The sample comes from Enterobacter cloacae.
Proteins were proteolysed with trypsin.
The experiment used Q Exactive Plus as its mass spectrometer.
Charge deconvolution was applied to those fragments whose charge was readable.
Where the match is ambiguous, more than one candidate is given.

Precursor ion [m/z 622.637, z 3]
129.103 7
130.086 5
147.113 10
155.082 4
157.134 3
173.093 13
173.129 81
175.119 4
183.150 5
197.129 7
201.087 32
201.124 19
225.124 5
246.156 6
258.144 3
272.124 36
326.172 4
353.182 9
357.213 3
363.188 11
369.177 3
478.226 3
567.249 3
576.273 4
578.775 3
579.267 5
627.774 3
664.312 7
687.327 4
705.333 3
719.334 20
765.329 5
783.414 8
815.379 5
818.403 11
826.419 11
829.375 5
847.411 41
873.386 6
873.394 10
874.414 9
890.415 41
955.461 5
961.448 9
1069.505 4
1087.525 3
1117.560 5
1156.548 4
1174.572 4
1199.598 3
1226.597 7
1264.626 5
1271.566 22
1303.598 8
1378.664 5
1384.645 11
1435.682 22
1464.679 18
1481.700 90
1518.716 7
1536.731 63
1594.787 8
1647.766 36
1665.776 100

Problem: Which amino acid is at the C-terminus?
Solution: The residue is arginine (R).

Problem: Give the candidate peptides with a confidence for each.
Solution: AEALPLDSNHVNTEEAR (99%)

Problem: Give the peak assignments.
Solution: [(175.119, "y1 +R"), (246.156, "y2 +A"), (719.334, "y6"), (818.403, "y7 +V"), (955.461, "y8 +H"), (1069.505, "y9 +N"), (578.775, "y10^2 +S"), (1271.566, "y11 +D"), (1384.645, "y12 +L"), (1481.700, "y13 +P"), (1594.787, "y14 +L"), (201.087, "b2 +AE"), (272.124, "b3 +A"), (627.774, "y11-NH3^2"), (1464.679, "y13-NH3"), (173.093, "a2"), (326.172, "internal-PLD"), (664.312, "internal-PLDSNH")]

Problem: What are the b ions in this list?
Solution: b2 and b3.

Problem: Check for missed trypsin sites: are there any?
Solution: None.

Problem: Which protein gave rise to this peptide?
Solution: Aspartate--tRNA ligase (aspS, A0A7H8UFR6), residues 105 to 121; number of other genes with the same peptide: 1.